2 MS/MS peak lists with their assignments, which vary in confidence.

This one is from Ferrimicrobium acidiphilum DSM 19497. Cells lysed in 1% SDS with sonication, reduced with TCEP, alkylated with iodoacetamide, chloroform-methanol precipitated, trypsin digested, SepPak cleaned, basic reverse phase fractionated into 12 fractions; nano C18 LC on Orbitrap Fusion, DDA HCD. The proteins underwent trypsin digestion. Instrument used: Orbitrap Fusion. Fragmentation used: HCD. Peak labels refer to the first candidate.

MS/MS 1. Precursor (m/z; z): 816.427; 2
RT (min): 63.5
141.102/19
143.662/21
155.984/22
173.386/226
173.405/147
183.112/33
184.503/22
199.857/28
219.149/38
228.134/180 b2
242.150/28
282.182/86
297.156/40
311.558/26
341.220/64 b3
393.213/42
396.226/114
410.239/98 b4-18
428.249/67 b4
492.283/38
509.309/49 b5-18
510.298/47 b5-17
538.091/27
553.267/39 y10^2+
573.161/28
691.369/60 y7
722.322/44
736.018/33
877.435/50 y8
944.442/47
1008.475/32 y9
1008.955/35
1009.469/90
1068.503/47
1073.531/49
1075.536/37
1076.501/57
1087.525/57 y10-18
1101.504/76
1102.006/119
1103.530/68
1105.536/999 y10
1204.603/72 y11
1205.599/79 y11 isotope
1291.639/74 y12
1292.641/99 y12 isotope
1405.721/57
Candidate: LNLSVPMWGLSGTEK
Reliability: 99%
Molecular formula: C73H118N18O22S
Cleavage: one end was not made by the enzyme

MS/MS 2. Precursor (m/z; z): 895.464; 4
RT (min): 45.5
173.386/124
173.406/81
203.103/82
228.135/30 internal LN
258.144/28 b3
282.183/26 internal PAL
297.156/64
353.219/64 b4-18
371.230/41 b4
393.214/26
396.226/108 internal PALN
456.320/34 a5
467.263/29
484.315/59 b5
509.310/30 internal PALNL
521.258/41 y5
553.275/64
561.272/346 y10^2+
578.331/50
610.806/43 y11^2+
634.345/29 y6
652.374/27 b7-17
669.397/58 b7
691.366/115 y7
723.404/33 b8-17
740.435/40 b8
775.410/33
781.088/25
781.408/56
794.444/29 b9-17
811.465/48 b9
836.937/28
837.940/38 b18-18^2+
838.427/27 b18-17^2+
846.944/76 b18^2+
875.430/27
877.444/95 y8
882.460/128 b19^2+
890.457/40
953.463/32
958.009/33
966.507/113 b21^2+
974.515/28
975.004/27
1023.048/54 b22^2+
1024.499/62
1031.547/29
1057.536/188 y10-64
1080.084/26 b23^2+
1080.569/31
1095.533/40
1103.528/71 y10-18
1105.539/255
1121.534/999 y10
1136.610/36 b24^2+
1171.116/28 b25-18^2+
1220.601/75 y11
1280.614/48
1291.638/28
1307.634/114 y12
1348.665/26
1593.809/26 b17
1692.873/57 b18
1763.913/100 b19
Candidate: AVSLLNAAAGN[Deamidated]GIAHTMVAPALNLSVPM[Oxidation]WGLSGTEK
Reliability: 75%
Other contenders: AVSLLNAAAGN[Deamidated]GIAHTMVAPALNLSVP[Oxidation]MWGLSGTEK [5%]
The peaks do not settle the modification site.